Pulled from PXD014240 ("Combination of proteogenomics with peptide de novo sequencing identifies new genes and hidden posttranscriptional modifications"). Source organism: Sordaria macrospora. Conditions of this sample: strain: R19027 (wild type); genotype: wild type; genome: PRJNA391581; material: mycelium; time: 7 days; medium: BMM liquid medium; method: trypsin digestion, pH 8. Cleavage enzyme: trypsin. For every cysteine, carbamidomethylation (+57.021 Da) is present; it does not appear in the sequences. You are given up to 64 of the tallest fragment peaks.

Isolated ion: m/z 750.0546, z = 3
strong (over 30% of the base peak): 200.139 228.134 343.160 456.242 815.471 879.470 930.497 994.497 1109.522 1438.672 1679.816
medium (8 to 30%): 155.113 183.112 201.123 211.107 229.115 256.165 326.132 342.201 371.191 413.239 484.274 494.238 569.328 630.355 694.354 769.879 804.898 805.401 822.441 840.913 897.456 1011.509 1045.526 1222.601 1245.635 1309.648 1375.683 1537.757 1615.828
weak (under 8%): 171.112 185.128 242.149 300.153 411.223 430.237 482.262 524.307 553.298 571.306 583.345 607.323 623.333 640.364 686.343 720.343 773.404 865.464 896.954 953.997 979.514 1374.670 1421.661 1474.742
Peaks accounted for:
ion	m/z
y4	494.24
y5	607.32
y6	694.35
y7	822.44
y8	879.47
y9	994.50
y10	1109.52
y11	1222.60
y12	1309.65
y13	1438.67
y14	1537.76
y15++	804.90
y16	1679.82
y17++	896.95
b2	228.13
b3	343.16
b4	456.24
b5	569.33
b6	640.36
y4-CH4SO	430.24
y6-CH4SO	630.36
y8-CH4SO	815.47
y9-CH4SO	930.50
y10-CH4SO	1045.53
y12-CH4SO	1245.64
y13-NH3	1421.66
y16-CH4SO	1615.83
b2-NH3	211.11
b3-NH3	326.13
b6-NH3	623.33
a2	200.14
AV internal	171.11
SL-H2O internal	183.11
LA internal	185.13
SL internal	201.12
LD internal	229.12
AAV internal	242.15
LAA internal	256.17
AVE internal	300.15
LDL internal	342.20
AAVE internal	371.19
DLLA internal	413.24
Call: NLDLLAAVESLDN[Deamidated]GKSITM[Oxidation]AR
Confidence: 99%
Formula: C94H162N26O35S; Monoisotopic mass: 2247.1417 Da; Precursor mass error: +0.1 ppm; Cleavages seen: 16 of 20; Protein: Aldehyde dehydrogenase (SMACR_08869, A0A8S8ZEQ2); Location: 97-117